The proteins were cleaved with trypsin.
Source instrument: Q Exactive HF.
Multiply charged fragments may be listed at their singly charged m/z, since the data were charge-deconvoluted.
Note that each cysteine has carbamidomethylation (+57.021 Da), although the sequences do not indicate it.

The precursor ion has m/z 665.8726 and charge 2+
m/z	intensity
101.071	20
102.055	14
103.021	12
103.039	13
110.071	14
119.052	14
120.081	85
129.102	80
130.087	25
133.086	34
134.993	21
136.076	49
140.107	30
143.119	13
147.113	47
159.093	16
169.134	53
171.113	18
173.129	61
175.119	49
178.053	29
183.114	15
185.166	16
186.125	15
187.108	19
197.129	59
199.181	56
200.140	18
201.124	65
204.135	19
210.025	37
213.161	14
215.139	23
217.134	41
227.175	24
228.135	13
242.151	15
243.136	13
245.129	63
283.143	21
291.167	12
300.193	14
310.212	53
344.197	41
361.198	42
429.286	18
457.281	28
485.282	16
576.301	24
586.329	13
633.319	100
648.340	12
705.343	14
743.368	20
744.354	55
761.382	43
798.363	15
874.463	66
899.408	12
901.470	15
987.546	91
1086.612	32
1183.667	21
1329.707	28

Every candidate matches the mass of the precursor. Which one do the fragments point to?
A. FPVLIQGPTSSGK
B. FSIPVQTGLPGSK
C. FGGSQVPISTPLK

Option A: FPVLIQGPTSSGK. Matched b and y ions: 13 for A, 3 for B and 2 for C.

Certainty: 99%
Explained peaks: y1 147.113, y2 204.135, y3 291.167, y6 576.301, y7 633.319, y8 761.382, y9 874.463, y10 987.546, y11 1086.612, y12 1183.667, b2 245.129, b3 344.197, b4 457.281, y1-H2O 129.102, y1-NH3 130.087, y2-H2O 186.125, y2-NH3 187.108, y8-H2O 743.368, y8-NH3 744.354, a2 217.134, a4 429.286, int. PV-CO 169.134, int. VL-CO 185.166, int. PV 197.129, int. LI-CO 199.181, int. VL 213.161, int. LI 227.175, int. IQ 242.151, int. QGP 283.143, int. PVL 310.212, immonium Q 101.071, immonium F 120.081